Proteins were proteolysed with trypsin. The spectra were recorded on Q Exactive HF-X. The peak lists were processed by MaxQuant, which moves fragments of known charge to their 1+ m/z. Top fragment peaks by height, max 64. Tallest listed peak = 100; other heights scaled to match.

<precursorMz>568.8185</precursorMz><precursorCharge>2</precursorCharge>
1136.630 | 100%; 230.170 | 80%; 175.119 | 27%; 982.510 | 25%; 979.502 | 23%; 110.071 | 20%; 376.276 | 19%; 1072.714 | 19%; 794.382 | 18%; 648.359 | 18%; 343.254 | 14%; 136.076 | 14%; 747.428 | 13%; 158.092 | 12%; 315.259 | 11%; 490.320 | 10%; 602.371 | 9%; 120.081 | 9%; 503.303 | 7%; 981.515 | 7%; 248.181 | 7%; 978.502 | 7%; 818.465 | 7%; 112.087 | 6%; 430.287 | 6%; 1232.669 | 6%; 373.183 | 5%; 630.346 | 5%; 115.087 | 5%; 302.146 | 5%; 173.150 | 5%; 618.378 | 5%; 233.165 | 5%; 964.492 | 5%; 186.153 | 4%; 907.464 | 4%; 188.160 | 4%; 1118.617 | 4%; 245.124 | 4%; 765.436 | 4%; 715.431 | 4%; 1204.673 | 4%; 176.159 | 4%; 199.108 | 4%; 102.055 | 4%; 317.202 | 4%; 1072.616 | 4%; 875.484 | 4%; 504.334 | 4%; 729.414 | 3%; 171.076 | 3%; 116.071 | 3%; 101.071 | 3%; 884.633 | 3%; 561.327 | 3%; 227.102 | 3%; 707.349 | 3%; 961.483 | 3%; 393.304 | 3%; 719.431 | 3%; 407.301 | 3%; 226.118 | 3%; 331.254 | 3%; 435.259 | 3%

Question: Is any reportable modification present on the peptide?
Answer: Yes. The peptide carries the following: a TMT 6/10/11-plex tag on the N-terminus.

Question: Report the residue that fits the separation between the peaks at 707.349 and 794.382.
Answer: Peak-to-peak difference 87.033; matches serine (S), residue mass 87.032.

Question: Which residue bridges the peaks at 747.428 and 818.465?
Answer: Spacing 71.037 -> alanine (A), residue mass 71.037.

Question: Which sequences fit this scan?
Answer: (tmt)-ISMSVAGSR
Confidence: very high

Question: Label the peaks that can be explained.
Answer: 112.087 is imm R-NH3, 158.092 is y1-NH3, 175.119 is y1, 230.170 is cleaved tag, 245.124 is y2-NH3, 302.146 is y3-NH3, 315.259 is a1, 343.254 is b1, 373.183 is y4-NH3, 430.287 is b2, 561.327 is b3, 630.346 is b4-H2O, 648.359 is b4, 707.349 is y7, 719.431 is a5, 729.414 is b5-H2O, 747.428 is b5, 794.382 is y8, 818.465 is b6, 875.484 is b7, 1136.630 is p

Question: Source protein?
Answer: Keratin, type II cytoskeletal 4 (KRT4, P19013), residues 61 to 69.

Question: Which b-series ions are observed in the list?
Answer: b1, b2, b3, b4, b5, b6 and b7.

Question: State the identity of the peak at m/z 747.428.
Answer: The signal at m/z 747.428 corresponds to b5, namely the first 5 residues (ISMSV), charge 1+.